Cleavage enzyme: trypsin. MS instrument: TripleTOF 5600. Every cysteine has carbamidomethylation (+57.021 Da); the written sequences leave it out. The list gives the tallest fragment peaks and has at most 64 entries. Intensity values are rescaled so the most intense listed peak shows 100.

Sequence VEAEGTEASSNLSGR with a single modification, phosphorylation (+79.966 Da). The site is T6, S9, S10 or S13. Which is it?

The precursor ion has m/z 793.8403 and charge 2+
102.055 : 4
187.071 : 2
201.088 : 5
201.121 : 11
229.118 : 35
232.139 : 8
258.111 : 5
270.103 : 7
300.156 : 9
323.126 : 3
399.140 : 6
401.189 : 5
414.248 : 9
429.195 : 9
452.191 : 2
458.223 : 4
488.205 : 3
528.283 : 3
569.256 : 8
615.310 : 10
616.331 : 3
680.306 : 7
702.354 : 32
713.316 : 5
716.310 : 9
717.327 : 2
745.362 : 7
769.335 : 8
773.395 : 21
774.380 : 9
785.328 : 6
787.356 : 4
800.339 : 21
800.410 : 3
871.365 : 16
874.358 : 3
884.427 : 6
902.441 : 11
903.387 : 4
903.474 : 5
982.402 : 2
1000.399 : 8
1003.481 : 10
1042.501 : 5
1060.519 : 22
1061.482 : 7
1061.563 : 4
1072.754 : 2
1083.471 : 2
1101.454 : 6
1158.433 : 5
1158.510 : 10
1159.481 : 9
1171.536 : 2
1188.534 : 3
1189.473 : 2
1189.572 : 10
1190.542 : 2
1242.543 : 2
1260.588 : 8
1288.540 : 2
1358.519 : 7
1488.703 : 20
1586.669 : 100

Fits S13, not S10: y3 at 399.140 and b12 at 1188.534. A fit to y3 at 399.140 and b12 at 1188.534 is obtained with S13 and not with S9. Ion(s) b7 at 716.310, y7 at 800.339 and y8 at 871.365: match for S13, no match for T6. The site of modification is S13; the peptide is VEAEGTEASSNLS(ph)GR.

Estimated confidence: confident, 99%
Matched peaks:
- 102.06: E immonium
- 187.07: int. EG
- 201.09: int. EA
- 201.12: a2
- 229.12: b2
- 232.14: y2
- 300.16: b3
- 399.14: y3
- 414.25: y4-H3PO4
- 429.20: b4
- 528.28: y5-H3PO4
- 569.26: b6-H2O
- 615.31: y6-H3PO4
- 702.35: y7-H3PO4
- 716.31: b7
- 769.34: b8-H2O
- 773.40: y8-H3PO4
- 785.33: prec-NH3 2+
- 787.36: b8
- 800.34: y7
- 871.37: y8
- 902.44: y9-H3PO4
- 982.40: y9-H2O
- 1000.40: y9
- 1003.48: y10-H3PO4
- 1060.52: y11-H3PO4
- 1101.45: y10
- 1188.53: b12
- 1260.59: y13-H3PO4
- 1586.67: prec